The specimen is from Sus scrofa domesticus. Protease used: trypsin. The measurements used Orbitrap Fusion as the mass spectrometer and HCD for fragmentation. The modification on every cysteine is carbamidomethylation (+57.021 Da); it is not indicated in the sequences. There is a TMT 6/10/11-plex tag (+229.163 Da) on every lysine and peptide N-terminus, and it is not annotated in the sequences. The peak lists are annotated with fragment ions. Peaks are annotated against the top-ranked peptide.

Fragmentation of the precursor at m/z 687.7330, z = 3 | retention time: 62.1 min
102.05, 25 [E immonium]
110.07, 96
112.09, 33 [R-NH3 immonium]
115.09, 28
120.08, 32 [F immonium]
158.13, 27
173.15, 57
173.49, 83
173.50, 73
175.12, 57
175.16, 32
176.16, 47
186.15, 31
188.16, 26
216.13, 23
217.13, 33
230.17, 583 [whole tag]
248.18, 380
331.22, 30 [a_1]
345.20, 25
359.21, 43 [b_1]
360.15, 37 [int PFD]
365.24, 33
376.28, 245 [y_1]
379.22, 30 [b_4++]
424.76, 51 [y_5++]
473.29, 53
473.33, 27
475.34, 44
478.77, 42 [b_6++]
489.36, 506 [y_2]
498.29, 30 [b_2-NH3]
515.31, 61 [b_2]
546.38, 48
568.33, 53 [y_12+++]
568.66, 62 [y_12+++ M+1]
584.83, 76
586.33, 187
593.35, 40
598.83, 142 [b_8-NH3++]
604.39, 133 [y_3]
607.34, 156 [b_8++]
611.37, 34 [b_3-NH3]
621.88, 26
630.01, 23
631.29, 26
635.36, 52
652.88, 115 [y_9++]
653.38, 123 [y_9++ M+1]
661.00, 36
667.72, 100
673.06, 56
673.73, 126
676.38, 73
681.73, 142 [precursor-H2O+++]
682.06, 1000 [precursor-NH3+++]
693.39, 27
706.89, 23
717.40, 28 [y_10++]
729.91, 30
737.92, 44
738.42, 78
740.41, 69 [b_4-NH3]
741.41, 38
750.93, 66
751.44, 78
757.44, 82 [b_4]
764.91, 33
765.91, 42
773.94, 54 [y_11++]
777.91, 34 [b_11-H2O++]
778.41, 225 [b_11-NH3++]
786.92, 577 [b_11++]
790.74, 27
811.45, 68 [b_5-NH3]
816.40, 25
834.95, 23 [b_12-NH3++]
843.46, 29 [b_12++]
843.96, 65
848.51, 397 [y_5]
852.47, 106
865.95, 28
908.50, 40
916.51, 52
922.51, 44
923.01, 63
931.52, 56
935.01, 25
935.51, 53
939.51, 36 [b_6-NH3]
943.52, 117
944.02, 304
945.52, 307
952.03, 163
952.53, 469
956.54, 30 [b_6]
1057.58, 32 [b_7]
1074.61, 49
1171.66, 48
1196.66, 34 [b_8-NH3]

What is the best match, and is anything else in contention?
ERLEAQTRPFDLK
Est. probability: 0.99
Other candidates: -